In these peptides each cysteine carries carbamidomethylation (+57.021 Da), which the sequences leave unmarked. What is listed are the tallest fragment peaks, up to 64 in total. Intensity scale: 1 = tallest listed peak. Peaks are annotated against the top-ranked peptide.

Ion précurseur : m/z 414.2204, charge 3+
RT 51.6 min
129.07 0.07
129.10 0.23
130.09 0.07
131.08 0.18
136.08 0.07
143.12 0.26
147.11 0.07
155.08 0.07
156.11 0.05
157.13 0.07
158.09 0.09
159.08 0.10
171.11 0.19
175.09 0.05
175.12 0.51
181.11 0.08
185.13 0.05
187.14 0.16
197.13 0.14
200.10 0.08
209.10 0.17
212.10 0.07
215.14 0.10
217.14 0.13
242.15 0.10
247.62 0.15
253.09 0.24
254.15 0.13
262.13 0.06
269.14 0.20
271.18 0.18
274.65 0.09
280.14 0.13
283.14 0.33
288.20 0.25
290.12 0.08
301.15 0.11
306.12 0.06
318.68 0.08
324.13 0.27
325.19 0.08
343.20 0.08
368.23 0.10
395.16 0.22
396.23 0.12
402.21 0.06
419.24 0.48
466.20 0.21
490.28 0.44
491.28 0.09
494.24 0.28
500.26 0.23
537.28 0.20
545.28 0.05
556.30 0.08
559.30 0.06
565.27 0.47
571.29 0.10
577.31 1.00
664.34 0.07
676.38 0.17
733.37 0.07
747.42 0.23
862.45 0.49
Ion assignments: 577.31 = y5 | 175.12 = y1 | 862.45 = y8 | 419.24 = y3 | 565.27 = b6 | 490.28 = y4 | 283.14 = b6^2 | 494.24 = b5 | 324.13 = internal AHD | 143.12 = a2 | 288.20 = y2 | 253.09 = internal HD | 500.26 = y9^2 | 747.42 = y7 | 537.28 = a6 | 171.11 = b2 | 271.18 = y2-17 | 131.08 = internal SA-28 | 676.38 = y6 | 209.10 = internal AH | 247.62 = b5^2 | 280.14 = internal AAH | 159.08 = internal SA | 242.15 = b3 | 571.29 = y11^2 | 158.09 = y1-17 | 290.12 = internal SAM | 181.11 = internal AH-28 | 664.34 = b7 | 559.30 = y5-18 | 402.21 = y3-17
Possible sequences:
* VAAHDAVSAMLR | 99%
Mods: none | Formula: C52H89N17O16S | Precursor mass error: -0.0 ppm | Matched intensity: 70% | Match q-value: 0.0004 | Species: Cupriavidus metallidurans | Specificity: one end was not made by the enzyme | Residues whose order the peaks leave open: none

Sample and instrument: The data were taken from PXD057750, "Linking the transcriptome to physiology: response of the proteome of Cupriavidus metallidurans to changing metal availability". The sample material stems from Cupriavidus metallidurans CH34. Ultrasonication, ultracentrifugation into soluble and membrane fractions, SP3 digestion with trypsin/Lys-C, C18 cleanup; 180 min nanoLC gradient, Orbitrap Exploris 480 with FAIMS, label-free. Experimental condition: medium: Tris-buffered mineral salt medium with sodium gluconate. The sample was digested using trypsin. The instrument was Orbitrap Exploris 480, and the fragmentation method was HCD.